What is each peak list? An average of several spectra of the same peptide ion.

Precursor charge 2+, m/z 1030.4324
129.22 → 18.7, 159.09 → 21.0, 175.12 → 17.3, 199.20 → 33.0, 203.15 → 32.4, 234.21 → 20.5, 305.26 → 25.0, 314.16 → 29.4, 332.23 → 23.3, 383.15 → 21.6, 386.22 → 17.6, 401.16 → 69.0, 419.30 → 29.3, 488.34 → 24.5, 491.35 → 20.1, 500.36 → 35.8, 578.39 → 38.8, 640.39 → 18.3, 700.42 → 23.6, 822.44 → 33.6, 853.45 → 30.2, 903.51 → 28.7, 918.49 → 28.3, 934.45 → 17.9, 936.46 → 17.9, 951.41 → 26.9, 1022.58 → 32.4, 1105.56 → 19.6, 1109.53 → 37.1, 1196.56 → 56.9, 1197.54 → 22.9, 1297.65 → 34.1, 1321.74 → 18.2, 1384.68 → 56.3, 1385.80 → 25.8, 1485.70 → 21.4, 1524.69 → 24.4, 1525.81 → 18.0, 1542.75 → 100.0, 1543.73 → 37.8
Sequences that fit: {"DSESVGTSTSSAEEDSWASK": 0.99}
Calculated mass: 2058.8502 Da | Bond coverage: 15 of 19
What each peak is: 1542.75 is y15; 401.16 is b4-H2O; 1196.56 is y11; 1384.68 is y13; 578.39 is y5; 1543.73 is y15 iso1; 1109.53 is y10; 500.36 is b5-H2O; 1297.65 is y12; 822.44 is y7; 1022.58 is y9; 203.15 is b2; 314.16 is b3-H2O; 419.30 is b4; 951.41 is y8 or b10; 1385.80 is y13 iso1; 305.26 is y3; 1524.69 is y15-H2O; 332.23 is b3; 1197.54 is y11 iso1; 1485.70 is y14; 159.09 is Imm-W; 234.21 is y2; 491.35 is y4; 129.22 is y1-H2O; 640.39 is y12-H2O(2+); 1525.81 is y15-H2O iso1; 934.45 is y8-NH3; 175.12 is a2

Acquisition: Sample from Zea mays. Peptide fragmentation: HCD. Fragments were measured at unit resolution, so match them within 0.5 m/z.